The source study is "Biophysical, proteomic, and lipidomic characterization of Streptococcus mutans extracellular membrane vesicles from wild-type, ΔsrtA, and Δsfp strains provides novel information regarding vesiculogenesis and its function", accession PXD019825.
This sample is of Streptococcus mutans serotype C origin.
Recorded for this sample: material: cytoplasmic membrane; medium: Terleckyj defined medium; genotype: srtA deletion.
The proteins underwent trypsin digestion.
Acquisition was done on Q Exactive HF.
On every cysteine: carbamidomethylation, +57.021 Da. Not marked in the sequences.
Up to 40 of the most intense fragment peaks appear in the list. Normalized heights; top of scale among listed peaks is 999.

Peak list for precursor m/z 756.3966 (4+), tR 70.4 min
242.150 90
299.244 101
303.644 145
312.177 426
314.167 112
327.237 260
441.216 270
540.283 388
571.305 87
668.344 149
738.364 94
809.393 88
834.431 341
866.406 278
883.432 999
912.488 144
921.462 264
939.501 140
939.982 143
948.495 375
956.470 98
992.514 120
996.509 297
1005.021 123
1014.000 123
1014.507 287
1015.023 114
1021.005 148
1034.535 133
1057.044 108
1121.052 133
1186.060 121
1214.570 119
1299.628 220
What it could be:
1. KVVVDLEEAQTERPTISMIQSQVEHR (good)
Mods: none
Theoretical neutral mass: 3021.5553 Da
Error: +0.6 ppm
Backbone bonds with an ion: 11 of 25
Organism: Streptococcus mutans
Measured neutral mass: 3021.557 Da
Fragment ions: 883.432 = y7, 312.177 = y2, 540.283 = y4, 948.495 = b17++, 996.509 = y8, 1014.507 = b18++ iso1, 866.406 = y7-NH3, 441.216 = y3, 327.237 = b3, 668.344 = y5, 912.488 = b8, 939.982 = b17-NH3++, 939.501 = b17-H2O++, 1014.000 = b18++, 1005.021 = b18-H2O++, 1214.570 = y10, 314.167 = internal VVD, 299.244 = a3, 956.470 = y16++, 738.364 = y6-NH3, 242.150 = internal IQ